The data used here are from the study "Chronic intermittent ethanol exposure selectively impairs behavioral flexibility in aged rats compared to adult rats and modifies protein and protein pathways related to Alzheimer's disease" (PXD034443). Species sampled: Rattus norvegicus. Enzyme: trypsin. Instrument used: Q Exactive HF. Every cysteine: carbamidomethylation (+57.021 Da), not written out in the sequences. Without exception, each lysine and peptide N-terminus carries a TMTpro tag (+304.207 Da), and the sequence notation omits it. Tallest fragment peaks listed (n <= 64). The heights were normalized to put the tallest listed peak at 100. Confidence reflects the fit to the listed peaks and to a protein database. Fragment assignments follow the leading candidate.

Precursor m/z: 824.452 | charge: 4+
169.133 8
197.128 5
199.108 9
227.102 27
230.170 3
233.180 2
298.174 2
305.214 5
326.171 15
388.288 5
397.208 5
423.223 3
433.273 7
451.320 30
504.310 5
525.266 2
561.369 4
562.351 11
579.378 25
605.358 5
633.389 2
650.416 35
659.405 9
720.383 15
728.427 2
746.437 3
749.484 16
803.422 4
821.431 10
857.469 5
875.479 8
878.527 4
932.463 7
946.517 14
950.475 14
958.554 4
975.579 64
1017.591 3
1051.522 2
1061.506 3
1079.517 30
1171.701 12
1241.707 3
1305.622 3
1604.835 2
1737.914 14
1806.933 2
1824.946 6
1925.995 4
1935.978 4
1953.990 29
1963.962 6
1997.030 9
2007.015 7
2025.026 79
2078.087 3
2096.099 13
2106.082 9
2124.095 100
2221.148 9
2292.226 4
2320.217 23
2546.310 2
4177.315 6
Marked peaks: 451.320 [y1 +K] | 579.378 [y2 +Q] | 650.416 [y3 +A] | 749.484 [y4 +V] | 878.527 [y5 +E] | 975.579 [y6 +P] | 1171.701 [y8 +PV] | 433.273 [b1 +Q] | 504.310 [b2 +A] | 605.358 [b3 +T] | 720.383 [b4 +D] | 821.431 [b5 +T] | 950.475 [b6 +E] | 1079.517 [b7 +E] | 1305.622 [b9 +PE] | 1737.914 [b10 +K] | 1824.946 [b11 +S] | 1953.990 [b12 +E] | 2025.026 [b13 +A] | 2124.095 [b14 +V] | 2221.148 [b15 +P] | 2320.217 [b16 +V] | 2546.310 [b18 +PE] | 561.369 [y2-H2O] | 562.351 [y2-NH3] | 633.389 [y3-NH3] | 958.554 [y6-NH3] | 803.422 [b5-H2O] | 932.463 [b6-H2O] | 1061.506 [b7-H2O] | 1806.933 [b11-H2O] | 1935.978 [b12-H2O] | 2007.015 [b13-H2O] | 2106.082 [b14-H2O] | 1051.522 [a7] | 1925.995 [a12] | 1997.030 [a13] | 2096.099 [a14] | 2292.226 [a16] | 169.133 [int VP-CO] | 197.128 [int VP] | 199.108 [int EP-CO] | 227.102 [int EP] | 326.171 [int VPE] | 397.208 [int EAVP] | 423.223 [int PVPE] | 525.266 [int PEVAQ] | 659.405 [int PEK] | 746.437 [int PEKS] | 875.479 [int PEKSE] | 946.517 [int PEKSEA] | 305.214 [whole tag]
Call: QATDTEEPEKSEAVPVPEVAQK
Est. probability: 99%
PTMs: only the fixed ones
Elemental formula: C125[13C]21H239N29[15N]6O49
Monoisotopic mass: 3293.7813 Da
Intensity explained: 95%
Bond coverage: 20 of 21
Neutral mass: 3293.779 Da
Stretches of unproven order: P8-E9